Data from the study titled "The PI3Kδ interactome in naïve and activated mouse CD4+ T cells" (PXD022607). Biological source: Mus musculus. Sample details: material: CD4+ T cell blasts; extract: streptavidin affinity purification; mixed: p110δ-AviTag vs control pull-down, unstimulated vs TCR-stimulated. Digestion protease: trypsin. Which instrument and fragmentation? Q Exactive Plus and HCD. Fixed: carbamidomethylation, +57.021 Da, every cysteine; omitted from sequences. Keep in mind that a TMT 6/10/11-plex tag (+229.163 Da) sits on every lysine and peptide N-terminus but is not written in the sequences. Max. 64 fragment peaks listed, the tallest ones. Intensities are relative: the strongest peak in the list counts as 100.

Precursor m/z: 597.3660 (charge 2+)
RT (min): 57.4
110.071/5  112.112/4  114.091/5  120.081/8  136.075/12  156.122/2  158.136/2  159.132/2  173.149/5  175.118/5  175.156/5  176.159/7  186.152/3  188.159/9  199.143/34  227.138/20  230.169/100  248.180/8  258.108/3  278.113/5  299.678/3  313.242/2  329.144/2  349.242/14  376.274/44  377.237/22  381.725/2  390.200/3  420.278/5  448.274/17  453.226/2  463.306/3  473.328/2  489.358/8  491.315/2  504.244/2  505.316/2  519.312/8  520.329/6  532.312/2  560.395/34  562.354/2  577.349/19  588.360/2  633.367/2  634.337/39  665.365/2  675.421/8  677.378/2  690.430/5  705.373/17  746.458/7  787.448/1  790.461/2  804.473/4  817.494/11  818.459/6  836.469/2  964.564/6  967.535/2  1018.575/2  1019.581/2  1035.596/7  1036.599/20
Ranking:
1. FAADAIK | 99%
PTMs: only the fixed ones
Elemental formula: C50[13C]8H94N10[15N]2O14
Calculated mass: 1192.7222 Da
Cleavages seen: 6 of 6
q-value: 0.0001
Source protein: Transaldolase (Taldo1, Q93092)
Location: 315-321
Taxon: Mus musculus
Residues whose order the peaks leave open: none
Identified fragments:
| m/z | ion |
|---|---|
| 376.274 | y1+ |
| 489.358 | y2+ |
| 560.395 | y3+ |
| 675.421 | y4+ |
| 746.458 | y5+ |
| 817.494 | y6+ |
| 377.237 | b1+ |
| 448.274 | b2+ |
| 519.312 | b3+ |
| 634.337 | b4+ |
| 705.373 | b5+ |
| 818.459 | b6+ |
| 349.242 | a1+ |
| 420.278 | a2+ |
| 491.315 | a3+ |
| 677.378 | a5+ |
| 790.461 | a6+ |
| 588.360 | precursor-H2O++ |
| 258.108 | internal AAD |
| 329.144 | internal AADA |
| 120.081 | immonium F |
| 230.169 | tag ion |